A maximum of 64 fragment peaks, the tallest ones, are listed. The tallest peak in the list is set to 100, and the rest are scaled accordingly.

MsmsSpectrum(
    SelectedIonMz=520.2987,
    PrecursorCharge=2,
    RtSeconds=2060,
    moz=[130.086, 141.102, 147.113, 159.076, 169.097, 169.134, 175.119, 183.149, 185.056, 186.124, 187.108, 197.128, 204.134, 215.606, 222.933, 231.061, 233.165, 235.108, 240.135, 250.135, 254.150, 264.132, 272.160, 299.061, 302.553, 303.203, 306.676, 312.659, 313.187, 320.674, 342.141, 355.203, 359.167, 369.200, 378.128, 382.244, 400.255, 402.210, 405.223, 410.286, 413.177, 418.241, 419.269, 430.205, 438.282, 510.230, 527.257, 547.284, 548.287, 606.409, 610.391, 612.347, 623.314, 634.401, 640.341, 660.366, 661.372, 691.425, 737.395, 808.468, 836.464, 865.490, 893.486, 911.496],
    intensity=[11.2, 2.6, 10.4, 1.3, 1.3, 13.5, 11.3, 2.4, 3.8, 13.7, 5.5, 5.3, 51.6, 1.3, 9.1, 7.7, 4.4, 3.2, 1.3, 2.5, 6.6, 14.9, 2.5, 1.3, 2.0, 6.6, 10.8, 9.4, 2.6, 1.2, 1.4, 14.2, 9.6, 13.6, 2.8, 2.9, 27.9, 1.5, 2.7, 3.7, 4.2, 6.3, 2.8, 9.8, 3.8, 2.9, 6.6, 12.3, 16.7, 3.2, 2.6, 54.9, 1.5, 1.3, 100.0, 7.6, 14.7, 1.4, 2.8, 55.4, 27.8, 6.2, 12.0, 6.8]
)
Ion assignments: {"147.11": "y1 +K", "204.13": "y2 +G", "303.20": "y3 +V", "400.26": "y4 +P", "610.39": "y6 +PI", "419.27": "y8++ +RA", "359.17": "b3 +SDR", "430.21": "b4 +A", "527.26": "b5 +P", "264.13": "b5++", "640.34": "b6 +I", "320.67": "b6++", "737.40": "b7 +P", "369.20": "b7++", "836.46": "b8 +V", "893.49": "b9 +G", "130.09": "y1-NH3", "186.12": "y2-H2O", "187.11": "y2-NH3", "382.24": "y4-H2O", "185.06": "b2-H2O", "342.14": "b3-NH3", "413.18": "b4-NH3", "510.23": "b5-NH3", "623.31": "b6-NH3", "402.21": "a4", "612.35": "a6", "808.47": "a8", "865.49": "a9", "141.10": "AP-CO internal", "169.10": "AP internal", "169.13": "PV-CO internal", "197.13": "PV internal", "254.15": "PVG internal", "438.28": "RAPI internal"}
Top hit: SDRAPIPVGK
Assignment confidence: confident
Also possible: none
PTMs: none
Formula: C45H78N14O14
Theoretical neutral mass: 1038.5822 Da
Precursor mass error: +0.6 ppm
Bond coverage: 8 of 9
Protein's organism: Cajanus cajan
Observed mass: 1038.583 Da
Order not shown by the fragments: S1-D2
Likely also present: DDFIEKDR, 2+, precursor 519.25. Ions: y1 175.12, b2 231.06, b3 378.13, y3 418.24, y4 547.28, y5 660.37

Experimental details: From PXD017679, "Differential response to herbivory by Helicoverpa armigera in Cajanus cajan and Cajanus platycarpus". The biological source of the sample is Cajanus cajan. Recorded for this sample: material: leaf. The digestion used trypsin. Spectra were acquired on Q Exactive HF.